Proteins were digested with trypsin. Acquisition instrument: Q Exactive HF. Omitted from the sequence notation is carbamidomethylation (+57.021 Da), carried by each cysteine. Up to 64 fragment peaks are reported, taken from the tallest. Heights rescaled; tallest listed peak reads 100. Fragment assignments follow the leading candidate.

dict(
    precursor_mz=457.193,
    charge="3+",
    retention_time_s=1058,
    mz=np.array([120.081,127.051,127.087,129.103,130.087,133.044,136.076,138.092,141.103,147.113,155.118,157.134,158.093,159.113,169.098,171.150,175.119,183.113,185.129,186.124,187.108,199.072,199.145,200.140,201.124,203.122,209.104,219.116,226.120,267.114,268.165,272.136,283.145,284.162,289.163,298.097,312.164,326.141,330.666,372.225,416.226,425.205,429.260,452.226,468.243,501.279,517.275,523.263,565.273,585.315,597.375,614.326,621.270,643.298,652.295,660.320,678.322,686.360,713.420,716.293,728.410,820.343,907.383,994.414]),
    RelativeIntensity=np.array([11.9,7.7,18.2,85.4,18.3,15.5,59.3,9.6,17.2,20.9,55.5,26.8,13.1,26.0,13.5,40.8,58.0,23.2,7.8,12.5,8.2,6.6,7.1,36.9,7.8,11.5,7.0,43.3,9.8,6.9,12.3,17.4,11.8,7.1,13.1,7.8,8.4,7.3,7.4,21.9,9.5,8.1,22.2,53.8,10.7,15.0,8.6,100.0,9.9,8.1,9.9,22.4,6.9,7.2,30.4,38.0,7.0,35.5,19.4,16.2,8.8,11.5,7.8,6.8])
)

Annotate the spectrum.
y1	175.119
y2	289.163
y3	452.226
y4	523.263
y5	660.320
y5^2	330.666
y6	820.343
y7	907.383
y8	994.414
y1-NH3	158.093
y2-NH3	272.136
y5-NH3	643.298
b2-CH4SO	183.113
a2	219.116
Imm-C(cam)	133.044
Imm-Y	136.076

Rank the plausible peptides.
1. M[+15.9949]VESSCHAYNR: 99%

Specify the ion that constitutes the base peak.
Assignment for m/z 523.263: y4, i.e. the last 4 residues (AYNR), charge 1+.

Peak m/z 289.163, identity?
The ion y2 accounts for m/z 289.163: the last 2 residues (NR), charge 1+.